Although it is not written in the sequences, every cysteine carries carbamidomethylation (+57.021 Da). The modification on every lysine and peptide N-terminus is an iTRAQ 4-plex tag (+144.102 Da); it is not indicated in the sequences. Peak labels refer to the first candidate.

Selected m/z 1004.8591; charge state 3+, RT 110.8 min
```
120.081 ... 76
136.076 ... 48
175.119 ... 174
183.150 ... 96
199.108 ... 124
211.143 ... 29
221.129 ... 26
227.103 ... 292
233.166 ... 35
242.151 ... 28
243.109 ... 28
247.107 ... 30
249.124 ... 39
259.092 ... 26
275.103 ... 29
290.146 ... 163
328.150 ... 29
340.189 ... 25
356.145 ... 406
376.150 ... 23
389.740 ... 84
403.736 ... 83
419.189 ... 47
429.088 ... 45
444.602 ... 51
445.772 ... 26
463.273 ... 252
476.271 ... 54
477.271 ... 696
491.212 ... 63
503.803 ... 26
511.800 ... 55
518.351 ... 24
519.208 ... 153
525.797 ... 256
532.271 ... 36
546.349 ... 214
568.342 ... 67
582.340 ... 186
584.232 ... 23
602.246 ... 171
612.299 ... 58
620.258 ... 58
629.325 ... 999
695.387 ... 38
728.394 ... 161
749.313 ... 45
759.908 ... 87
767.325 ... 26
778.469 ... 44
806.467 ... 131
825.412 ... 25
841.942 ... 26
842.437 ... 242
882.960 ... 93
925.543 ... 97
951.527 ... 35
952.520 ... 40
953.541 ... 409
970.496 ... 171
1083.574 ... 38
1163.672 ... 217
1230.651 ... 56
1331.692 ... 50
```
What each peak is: y5 = 629.325 | b5^2+ = 477.271 | b5 = 953.541 | int(PEE) = 356.145 | int(PE) = 227.103 | b6^2+ = 525.797 | y7 = 842.437 | b7 = 1163.672 | b2 = 546.349 | b7^2+ = 582.340 | y1 = 175.119 | y8 = 970.496 | y2 = 290.146 | y6 = 728.394 | int(PEEY) = 519.208 | b4 = 806.467 | int(PE-CO) = 199.108 | a5 = 925.543 | int(PI-CO) = 183.150 | b12-H2O^2+ = 882.960 | b10^2+ = 759.908 | b4^2+ = 403.736 | immonium F = 120.081 | int(PEEYT) = 620.258 | y5-NH3 = 612.299 | y10 = 1230.651 | y11 = 1331.692 | immonium Y = 136.076 | y3 = 419.189 | a4 = 778.469 | int(TF) = 249.124 | b9^2+ = 695.387 | y9 = 1083.574 | y4 = 532.271 | int(PI) = 211.143 | int(QN) = 243.109 | int(IQ) = 242.151 | int(TF-CO) = 221.129 | int(EE) = 259.092 | int(PEEYTF) = 767.325 | y7-NH3 = 825.412 | int(IPE) = 340.189 | a2 = 518.351
First choice: EKPYFPIPEEYTFIQNVPLEDR, 99%
Chemical formula: C136[13C]6H210N30[15N]2O40; Theoretical neutral mass: 3011.5524 Da; Error: +1.0 ppm; Explained intensity: 84%; Backbone bonds with an ion: 18 of 21; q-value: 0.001; Protein: Heterogeneous nuclear ribonucleoprotein U (HNRNPU, Q00839); Organism: Homo sapiens; Neutral mass: 3011.555 Da; Residues whose order the peaks leave open: E1-K2, P3-Y4, P8-E9

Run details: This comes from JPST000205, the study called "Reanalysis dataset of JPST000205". The biological source of the sample is Homo sapiens. Conditions of this sample: strain: HCT116; material: cells; health: colorectal cancer; itraq mix: metastatic clone (116, 117) vs non-metastatic parent clone (114, 115). Digestion: trypsin. Data acquired on LTQ Orbitrap Velos.